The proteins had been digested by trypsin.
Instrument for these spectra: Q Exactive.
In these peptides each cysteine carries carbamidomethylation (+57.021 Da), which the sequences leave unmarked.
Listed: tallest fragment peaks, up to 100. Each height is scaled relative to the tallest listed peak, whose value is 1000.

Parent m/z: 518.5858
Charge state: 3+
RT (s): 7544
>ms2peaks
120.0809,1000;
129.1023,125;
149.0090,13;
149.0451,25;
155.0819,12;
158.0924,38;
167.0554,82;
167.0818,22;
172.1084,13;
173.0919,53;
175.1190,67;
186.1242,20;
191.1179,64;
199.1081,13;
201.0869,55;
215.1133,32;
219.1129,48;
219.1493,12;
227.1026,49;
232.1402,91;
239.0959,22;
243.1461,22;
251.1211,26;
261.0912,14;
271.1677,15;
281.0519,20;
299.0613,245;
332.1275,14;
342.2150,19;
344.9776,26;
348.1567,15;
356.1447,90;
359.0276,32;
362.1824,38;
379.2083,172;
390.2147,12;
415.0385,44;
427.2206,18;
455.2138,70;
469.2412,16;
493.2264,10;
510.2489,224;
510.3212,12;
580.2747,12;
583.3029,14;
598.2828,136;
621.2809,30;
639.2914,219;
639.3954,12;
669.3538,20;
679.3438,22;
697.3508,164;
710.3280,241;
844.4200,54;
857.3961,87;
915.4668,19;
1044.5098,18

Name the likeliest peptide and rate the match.
* GGKPEEVFAEMFGR: secure

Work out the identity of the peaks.
120.0809 = immonium F | 158.0924 = y1-NH3 | 173.0919 = int AE-CO | 175.1190 = y1 | 186.1242 = int GK | 191.1179 = int FA-CO | 199.1081 = int PE-CO | 201.0869 = int AE | 215.1133 = y2-NH3 | 219.1129 = int FA | 227.1026 = int PE | 232.1402 = y2 | 243.1461 = b3 | 261.0912 = int EM | 332.1275 = int AEM | 348.1567 = int FAE | 356.1447 = int PEE | 362.1824 = y3-NH3 | 379.2083 = y3 | 455.2138 = int PEEV | 469.2412 = b5 | 493.2264 = y4-NH3 | 510.2489 = y4 | 580.2747 = b6-H2O | 598.2828 = b6 | 621.2809 = y5-H2O | 639.2914 = y5 | 669.3538 = a7 | 679.3438 = b7-H2O | 697.3508 = b7 | 710.3280 = y6 | 844.4200 = b8 | 857.3961 = y7

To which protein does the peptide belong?
pyruvate dehydrogenase (acetyl-transferring) (LtaPh_1813400, A0A640KF87, Leishmania tarentolae), residues 114 to 127.

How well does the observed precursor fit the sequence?
The error is +0.7 ppm, given a calculated m/z of 518.5854.